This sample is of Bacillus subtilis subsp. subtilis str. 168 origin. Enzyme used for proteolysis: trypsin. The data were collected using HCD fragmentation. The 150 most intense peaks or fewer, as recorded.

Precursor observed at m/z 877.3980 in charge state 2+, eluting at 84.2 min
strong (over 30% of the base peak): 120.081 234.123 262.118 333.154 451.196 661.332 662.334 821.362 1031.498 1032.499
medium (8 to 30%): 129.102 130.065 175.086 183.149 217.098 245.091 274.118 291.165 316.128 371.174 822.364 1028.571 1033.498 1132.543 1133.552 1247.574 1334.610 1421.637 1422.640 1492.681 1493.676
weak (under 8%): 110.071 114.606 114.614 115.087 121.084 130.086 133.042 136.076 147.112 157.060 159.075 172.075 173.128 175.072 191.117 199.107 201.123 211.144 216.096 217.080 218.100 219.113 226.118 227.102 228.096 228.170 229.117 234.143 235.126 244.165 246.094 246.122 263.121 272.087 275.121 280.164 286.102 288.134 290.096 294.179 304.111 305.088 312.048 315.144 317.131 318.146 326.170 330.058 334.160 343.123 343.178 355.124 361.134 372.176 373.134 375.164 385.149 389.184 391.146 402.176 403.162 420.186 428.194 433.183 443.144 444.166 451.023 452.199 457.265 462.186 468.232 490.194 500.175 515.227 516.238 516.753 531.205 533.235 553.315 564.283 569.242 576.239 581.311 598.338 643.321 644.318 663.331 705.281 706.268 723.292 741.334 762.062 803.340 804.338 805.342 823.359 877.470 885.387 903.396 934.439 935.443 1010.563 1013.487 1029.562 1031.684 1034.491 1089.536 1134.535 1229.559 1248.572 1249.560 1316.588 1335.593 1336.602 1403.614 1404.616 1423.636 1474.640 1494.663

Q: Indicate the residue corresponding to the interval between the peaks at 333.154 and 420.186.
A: Gap: 87.032 | Match: serine (S) | Residue mass: 87.032

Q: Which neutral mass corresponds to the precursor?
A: 1752.781 Da, found by subtracting 1.00728 from the m/z and multiplying the difference by 2.

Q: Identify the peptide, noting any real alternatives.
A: NFASSDTPLC(cam)PLC(cam)GSK
Chance of being right: 99%
Alternatives: none

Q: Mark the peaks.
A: y6 at 661.332, y9 at 1031.498, a2 at 234.123, b2 at 262.118, b3 at 333.154, y9 isotope at 1032.499, immonium F at 120.081, y7 at 821.362, y4 at 451.196, y6 isotope at 662.334, int. PLC(cam) at 371.174, y13 at 1421.637, b2-NH3 at 245.091, y10 at 1132.543, y9 2nd isotope at 1033.498, b3-NH3 at 316.128, y13 isotope at 1422.640, y10 isotope at 1133.552, y12 at 1334.610, y7 isotope at 822.364, y3 at 291.165, y1-H2O at 129.102, y14 at 1492.681, y11 at 1247.574, y14 isotope at 1493.676, int. PL-CO at 183.149, b3 isotope at 334.160, y13 2nd isotope at 1423.636, b3-H2O at 315.144, a2 isotope at 235.126, y4 isotope at 452.199, y8 at 934.439, y11 isotope at 1248.572, int. PL at 211.144, b2 isotope at 263.121, b4 at 420.186, int. SSDT at 391.146, y5 at 564.283, y6-H2O at 643.321, int. AS at 159.075, y7-NH3 at 804.338, y1 at 147.112, y13-H2O at 1403.614, b7 at 723.292, int. ASSD at 361.134, int. PLC(cam) isotope at 372.176, b4-NH3 at 403.162, int. PLC(cam)PL at 581.311, immonium C(cam) at 133.042, int. DT at 217.080, int. PLC(cam)GS at 515.227, b7-NH3 at 706.268, b4-H2O at 402.176, int. SDT at 304.111, y8 isotope at 935.443, y9-H2O at 1013.487, b2-NH3 isotope at 246.094, y2 at 234.143, int. FA at 219.113, int. TP at 199.107, int. C(cam)PLC(cam) at 531.205, b3-NH3 isotope at 317.131, int. FA-CO at 191.117, y4-H2O at 433.183, int. SSD-H2O at 272.087, y12-H2O at 1316.588, int. SDT-H2O at 286.102, y11-H2O at 1229.559, y1-NH3 at 130.086, int. PLC(cam)G at 428.194, b5-NH3 at 490.194, immonium F isotope at 121.084, int. SSD at 290.096, int. C(cam)GS at 305.088, int. SS at 175.072, int. SS-H2O at 157.060, b7-H2O at 705.281, y13-H2O isotope at 1404.616, y7-NH3 isotope at 805.342

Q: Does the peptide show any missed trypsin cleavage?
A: No site was missed.